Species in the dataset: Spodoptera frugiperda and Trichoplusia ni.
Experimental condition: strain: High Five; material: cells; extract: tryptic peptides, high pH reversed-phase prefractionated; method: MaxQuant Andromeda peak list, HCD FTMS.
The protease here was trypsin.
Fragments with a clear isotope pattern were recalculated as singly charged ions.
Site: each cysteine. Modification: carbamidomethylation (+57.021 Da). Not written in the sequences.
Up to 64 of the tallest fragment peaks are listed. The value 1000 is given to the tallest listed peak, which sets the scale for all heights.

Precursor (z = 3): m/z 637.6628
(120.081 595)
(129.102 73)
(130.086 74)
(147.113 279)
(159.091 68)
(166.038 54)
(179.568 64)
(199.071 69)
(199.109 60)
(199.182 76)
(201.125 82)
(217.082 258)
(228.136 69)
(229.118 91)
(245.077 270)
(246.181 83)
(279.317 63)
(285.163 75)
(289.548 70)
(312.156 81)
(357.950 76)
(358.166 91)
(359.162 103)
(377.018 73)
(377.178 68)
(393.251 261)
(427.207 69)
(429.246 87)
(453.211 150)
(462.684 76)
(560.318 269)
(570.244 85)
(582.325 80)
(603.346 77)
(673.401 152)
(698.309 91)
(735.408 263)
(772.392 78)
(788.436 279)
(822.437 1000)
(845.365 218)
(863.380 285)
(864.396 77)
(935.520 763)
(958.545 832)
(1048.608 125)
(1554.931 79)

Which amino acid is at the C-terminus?
It is lysine (K).

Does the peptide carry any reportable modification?
No modifications to list.

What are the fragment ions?
F immonium at 120.081 | y1-H2O at 129.102 | y1-NH3 at 130.086 | y1 at 147.113 | internal LS at 201.125 | internal QV at 228.136 | internal EV at 229.118 | y2 at 246.181 | b3 at 358.166 | y3 at 393.251 | b5-H2O at 570.244 | y5-NH3 at 603.346 | b6-H2O at 698.309 | y6 at 735.408 | y7 at 822.437 | b7-H2O at 845.365 | b7 at 863.380 | y8 at 935.520 | y9 at 1048.608

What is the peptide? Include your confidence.
EEVETQFLLSDQVFVK (confident)